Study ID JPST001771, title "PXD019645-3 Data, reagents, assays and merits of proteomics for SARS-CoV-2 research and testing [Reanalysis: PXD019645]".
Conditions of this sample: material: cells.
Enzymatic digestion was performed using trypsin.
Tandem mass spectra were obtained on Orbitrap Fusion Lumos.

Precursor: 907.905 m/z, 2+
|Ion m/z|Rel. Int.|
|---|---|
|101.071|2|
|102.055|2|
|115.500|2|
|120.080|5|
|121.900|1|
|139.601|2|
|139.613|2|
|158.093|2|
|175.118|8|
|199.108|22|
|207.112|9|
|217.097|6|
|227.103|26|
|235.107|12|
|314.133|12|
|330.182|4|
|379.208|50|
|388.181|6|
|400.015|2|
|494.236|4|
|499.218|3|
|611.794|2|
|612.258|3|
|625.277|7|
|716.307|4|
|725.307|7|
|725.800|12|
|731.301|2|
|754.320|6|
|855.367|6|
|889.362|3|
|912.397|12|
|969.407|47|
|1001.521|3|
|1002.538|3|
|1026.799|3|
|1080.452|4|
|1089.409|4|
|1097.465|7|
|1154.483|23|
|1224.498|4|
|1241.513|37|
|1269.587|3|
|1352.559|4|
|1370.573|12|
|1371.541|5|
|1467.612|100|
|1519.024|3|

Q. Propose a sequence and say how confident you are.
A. FSIPESGQGGTEMDGFR
Estimated confidence: secure

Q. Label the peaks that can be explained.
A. 101.071 imm Q, 102.055 imm E, 120.080 imm F, 158.093 y1-NH3, 175.118 y1, 199.108 int PE-CO, 207.112 a2, 217.097 b2-H2O, 227.103 int PE, 235.107 b2, 314.133 int PES, 330.182 b3-H2O, 379.208 y3, 494.236 y4, 499.218 int PESGQ, 612.258 y12-H2O^2, 625.277 y5, 725.307 y14-H2O^2, 725.800 y14-NH3^2, 754.320 y6, 855.367 y7, 912.397 y8, 969.407 y9, 1080.452 y10-NH3, 1097.465 y10, 1154.483 y11, 1224.498 y12-NH3, 1241.513 y12, 1352.559 y13-H2O, 1370.573 y13, 1467.612 y14

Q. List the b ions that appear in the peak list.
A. b2.

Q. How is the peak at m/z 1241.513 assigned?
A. The identity of the m/z 1241.513 peak is y12: the last 12 residues (SGQGGTEMDGFR), charge 1+.

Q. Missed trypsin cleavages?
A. Zero missed sites.